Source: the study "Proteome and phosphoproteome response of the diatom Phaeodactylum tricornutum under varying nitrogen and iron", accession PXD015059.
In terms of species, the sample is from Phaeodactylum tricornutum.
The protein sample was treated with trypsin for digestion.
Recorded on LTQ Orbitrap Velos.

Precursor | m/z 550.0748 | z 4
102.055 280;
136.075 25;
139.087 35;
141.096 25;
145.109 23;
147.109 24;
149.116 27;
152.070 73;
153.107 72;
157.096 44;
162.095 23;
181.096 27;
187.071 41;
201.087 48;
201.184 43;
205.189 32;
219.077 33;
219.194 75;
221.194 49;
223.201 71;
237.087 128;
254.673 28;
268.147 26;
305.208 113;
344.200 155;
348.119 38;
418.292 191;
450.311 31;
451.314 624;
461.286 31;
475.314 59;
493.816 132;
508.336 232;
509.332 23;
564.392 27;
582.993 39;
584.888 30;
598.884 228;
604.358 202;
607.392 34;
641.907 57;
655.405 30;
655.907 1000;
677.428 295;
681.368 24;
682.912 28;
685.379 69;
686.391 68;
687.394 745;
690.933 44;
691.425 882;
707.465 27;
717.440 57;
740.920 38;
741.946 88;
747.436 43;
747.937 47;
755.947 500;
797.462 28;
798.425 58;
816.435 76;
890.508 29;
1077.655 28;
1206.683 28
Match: no confident match